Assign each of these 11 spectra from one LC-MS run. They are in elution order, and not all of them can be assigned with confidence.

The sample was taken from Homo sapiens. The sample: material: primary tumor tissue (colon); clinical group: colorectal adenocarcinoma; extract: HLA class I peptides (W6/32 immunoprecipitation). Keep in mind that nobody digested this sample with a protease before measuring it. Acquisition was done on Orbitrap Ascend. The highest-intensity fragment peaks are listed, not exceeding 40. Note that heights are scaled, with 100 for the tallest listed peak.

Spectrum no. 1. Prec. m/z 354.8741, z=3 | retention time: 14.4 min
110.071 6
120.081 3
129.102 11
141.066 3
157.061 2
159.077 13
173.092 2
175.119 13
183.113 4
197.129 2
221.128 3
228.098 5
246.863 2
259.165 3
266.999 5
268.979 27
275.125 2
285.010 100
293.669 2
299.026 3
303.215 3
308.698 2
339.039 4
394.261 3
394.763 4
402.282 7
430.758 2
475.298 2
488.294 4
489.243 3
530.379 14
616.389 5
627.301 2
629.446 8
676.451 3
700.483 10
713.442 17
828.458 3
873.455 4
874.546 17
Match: TTFPKANKR
Probability: 99%
Elemental formula: C47H79N15O13
Bonds covered: 6 of 8
Order not fixed by the main ion series: A6-N7
Peak labels: F immonium = 120.08 | y1 = 175.12 | y2 = 303.22 | y5^2+ = 308.70 | y7^2+ = 430.76 | y4 = 488.29 | y5 = 616.39 | y6 = 713.44
Further peaks fit a co-eluting peptide: DASSAVKVKR (3+), giving y3 = 402.28 | y4 = 530.38 | y5 = 629.45 | y6 = 700.48 | y8 = 874.55

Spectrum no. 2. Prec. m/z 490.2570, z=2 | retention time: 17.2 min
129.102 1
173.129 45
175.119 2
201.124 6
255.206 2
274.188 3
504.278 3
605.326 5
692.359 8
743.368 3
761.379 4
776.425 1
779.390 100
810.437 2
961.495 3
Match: TVSSTTEVR
Probability: 99%
Elemental formula: C39H70N12O17
Bonds covered: 6 of 8
Order not fixed by the main ion series: T1-V2, T6-E7
Peak labels: a2 = 173.13 | y1 = 175.12 | b2 = 201.12 | y2 = 274.19 | y4 = 504.28 | y5 = 605.33 | y6 = 692.36 | y7-18 = 761.38 | y7 = 779.39

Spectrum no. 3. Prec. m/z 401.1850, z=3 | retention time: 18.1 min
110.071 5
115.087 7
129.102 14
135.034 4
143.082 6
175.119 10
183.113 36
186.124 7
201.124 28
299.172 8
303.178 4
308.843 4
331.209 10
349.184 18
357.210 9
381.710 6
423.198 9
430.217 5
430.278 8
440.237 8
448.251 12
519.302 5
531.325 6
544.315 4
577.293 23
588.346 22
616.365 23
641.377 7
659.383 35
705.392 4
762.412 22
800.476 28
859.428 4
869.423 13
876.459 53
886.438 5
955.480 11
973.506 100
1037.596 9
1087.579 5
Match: NSMDSNIHQR
Probability: 90%
Elemental formula: C46H76N18O18S
Bonds covered: 4 of 9
Order not fixed by the main ion series: N1-M3, D4-I7
Peak labels: H immonium = 110.07 | y1 = 175.12 | y2 = 303.18 | y3 = 440.24 | y7 = 869.42
Further peaks fit a co-eluting peptide: EVPNGKEVSSR (3+), giving y3 = 349.18 | y4 = 448.25 | y5 = 577.29 | y6 = 705.39 | y7 = 762.41 | y8 = 876.46 | y9 = 973.51

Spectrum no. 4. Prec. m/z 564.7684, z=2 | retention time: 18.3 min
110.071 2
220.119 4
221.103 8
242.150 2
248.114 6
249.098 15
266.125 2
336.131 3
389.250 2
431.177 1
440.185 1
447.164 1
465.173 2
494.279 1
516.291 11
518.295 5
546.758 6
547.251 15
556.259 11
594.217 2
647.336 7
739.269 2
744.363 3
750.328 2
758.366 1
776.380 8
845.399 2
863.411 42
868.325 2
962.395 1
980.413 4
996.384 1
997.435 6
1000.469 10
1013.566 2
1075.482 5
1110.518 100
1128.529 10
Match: QHSEEERTL
Probability: 99%
Elemental formula: C45H73N15O19
Bonds covered: 7 of 8
Order not fixed by the main ion series: R7-T8
Peak labels: H immonium = 110.07 | b2-18 = 248.11 | b2-17 = 249.10 | b2 = 266.13 | b3-17 = 336.13 | y3 = 389.25 | b7-17^2+ = 440.19 | b4-17 = 465.17 | y4 = 518.30 | p-17^2+ = 556.26 | b5-17 = 594.22 | y5 = 647.34 | y6-18 = 758.37 | y6 = 776.38 | y7-18 = 845.40 | y7 = 863.41 | b8-17 = 980.41 | b8 = 997.44 | y8 = 1000.47 | p = 1128.53

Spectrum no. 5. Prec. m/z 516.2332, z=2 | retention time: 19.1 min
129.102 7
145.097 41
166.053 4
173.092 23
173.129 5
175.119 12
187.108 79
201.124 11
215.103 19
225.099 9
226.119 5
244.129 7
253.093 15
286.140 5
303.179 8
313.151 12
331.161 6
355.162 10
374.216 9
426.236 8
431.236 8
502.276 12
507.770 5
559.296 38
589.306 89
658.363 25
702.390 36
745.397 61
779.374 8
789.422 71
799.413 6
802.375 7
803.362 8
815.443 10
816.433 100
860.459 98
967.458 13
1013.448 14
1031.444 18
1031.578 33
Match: DHSNIGNKM(+15.99)
Probability: 40%
Next best: GAPESSTASAPG (confidence 30%)
More than one peptide fits the precursor and some of the fragments.
Peak labels, taking the likeliest candidate: y1 = 166.05 | a2 = 225.10 | b2 = 253.09 | y7 = 779.37
Further peaks fit a co-eluting peptide: DVASVQQQR (2+), giving y1 = 175.12 | b2 = 215.10 | b3 = 286.14 | y2 = 303.18 | y3 = 431.24 | y4 = 559.30 | y5 = 658.36 | y6 = 745.40 | y7 = 816.43

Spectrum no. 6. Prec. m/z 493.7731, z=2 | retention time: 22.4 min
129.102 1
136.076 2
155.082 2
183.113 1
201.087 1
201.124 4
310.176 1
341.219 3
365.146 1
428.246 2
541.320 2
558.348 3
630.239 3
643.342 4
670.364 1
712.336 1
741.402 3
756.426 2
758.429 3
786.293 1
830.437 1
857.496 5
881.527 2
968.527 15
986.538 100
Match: EVAELGRGR
Probability: 90%
Elemental formula: C40H71N15O14
Bonds covered: 3 of 8
Order not fixed by the main ion series: A3-E4, L5-R9
Peak labels: a2 = 201.12 | y5-17 = 541.32 | y5 = 558.35 | y6-17 = 670.36 | y7-17 = 741.40 | y7 = 758.43 | y8 = 857.50 | p = 986.54

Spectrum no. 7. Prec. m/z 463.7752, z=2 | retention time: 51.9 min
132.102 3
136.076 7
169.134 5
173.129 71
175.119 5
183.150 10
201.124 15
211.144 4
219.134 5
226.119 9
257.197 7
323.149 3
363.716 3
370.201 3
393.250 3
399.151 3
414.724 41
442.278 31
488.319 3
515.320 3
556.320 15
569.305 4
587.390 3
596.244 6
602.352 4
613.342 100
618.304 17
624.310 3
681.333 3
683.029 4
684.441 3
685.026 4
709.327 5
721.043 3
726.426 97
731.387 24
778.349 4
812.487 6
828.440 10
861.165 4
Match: SLIGNPVAR
Probability: 99%
Elemental formula: C40H71N13O12
Bonds covered: 5 of 8
Order not fixed by the main ion series: S1-L2, P6-A8
Peak labels: a2 = 173.13 | y1 = 175.12 | b2 = 201.12 | y7^2+ = 363.72 | y4 = 442.28 | y5 = 556.32 | y6 = 613.34 | y7 = 726.43

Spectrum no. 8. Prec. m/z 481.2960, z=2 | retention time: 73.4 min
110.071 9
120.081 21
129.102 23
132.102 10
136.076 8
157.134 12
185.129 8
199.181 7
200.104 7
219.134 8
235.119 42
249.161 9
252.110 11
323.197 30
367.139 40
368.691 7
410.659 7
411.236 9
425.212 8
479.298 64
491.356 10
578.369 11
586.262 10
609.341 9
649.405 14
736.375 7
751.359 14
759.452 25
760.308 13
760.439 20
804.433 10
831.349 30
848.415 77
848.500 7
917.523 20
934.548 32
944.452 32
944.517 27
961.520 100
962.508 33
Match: IAQAVPHIL
Probability: 99%
Elemental formula: C45H76N12O11
Bonds covered: 6 of 8
Order not fixed by the main ion series: P6-I8
Peak labels: H immonium = 110.07 | y1 = 132.10 | a2 = 157.13 | b2 = 185.13 | y4 = 479.30 | y5 = 578.37 | y6 = 649.41 | y7-17 = 760.44 | y8 = 848.50

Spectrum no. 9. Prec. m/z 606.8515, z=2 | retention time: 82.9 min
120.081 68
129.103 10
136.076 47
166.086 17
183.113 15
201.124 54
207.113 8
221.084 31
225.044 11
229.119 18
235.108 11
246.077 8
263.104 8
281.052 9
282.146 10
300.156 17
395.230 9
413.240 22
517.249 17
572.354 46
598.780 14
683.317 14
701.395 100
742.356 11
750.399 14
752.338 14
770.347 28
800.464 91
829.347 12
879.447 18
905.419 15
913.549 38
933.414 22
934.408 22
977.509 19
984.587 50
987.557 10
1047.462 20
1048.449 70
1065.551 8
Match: EVALVEGVQRL
Probability: 99%
Elemental formula: C53H93N15O17
Bonds covered: 5 of 10
Order not fixed by the main ion series: E1-V2, G7-L11
Peak labels: a2 = 201.12 | b2 = 229.12 | b3-18 = 282.15 | b3 = 300.16 | b4-18 = 395.23 | b4 = 413.24 | y5 = 572.35 | y6 = 701.40 | y7 = 800.46 | y8 = 913.55 | y9 = 984.59
Further peaks fit a co-eluting peptide: YRDTFSYNF (2+), giving y1 = 166.09 | b5 = 683.32 | b6 = 770.35 | b7 = 933.41 | b8 = 1047.46

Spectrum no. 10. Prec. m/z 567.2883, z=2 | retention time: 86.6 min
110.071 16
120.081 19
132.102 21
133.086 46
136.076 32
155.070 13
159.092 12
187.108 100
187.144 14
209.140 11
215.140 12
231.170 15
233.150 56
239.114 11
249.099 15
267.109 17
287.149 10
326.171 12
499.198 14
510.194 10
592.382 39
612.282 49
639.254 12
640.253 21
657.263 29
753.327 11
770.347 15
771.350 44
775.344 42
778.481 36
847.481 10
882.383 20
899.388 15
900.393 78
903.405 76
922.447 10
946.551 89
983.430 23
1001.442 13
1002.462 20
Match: THEMLYQVI
Probability: 99%
Elemental formula: C51H80N12O15S
Bonds covered: 6 of 8
Order not fixed by the main ion series: T1-H2, E3-M4
Peak labels: H immonium = 110.07 | y1 = 132.10 | Y immonium = 136.08 | y2 = 231.17 | b2 = 239.11 | b4 = 499.20 | b5 = 612.28 | b6 = 775.34 | b7 = 903.41
Further peaks fit a co-eluting peptide: EHENFLETI (2+), giving y2 = 233.15 | b2 = 267.11 | b4 = 510.19 | b5 = 657.26 | b6 = 770.35 | b7 = 899.39

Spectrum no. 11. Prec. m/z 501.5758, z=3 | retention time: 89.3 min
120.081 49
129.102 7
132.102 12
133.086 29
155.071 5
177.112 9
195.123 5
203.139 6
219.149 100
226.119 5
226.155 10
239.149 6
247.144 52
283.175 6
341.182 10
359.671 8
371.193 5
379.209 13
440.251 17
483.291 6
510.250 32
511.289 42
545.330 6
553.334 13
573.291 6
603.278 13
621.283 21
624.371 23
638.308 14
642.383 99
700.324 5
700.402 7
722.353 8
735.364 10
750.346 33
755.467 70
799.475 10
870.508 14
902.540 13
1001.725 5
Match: ETFKDFPQMGRF
Probability: 90%
Elemental formula: C69H99N17O19S
Bonds covered: 5 of 11
Order not fixed by the main ion series: E1-D5, G10-F12
Peak labels: F immonium = 120.08 | y6-17^2+ = 359.67 | y3 = 379.21 | y4 = 510.25 | b5-18 = 603.28 | b5 = 621.28 | y5 = 638.31 | y6 = 735.36 | b6-18 = 750.35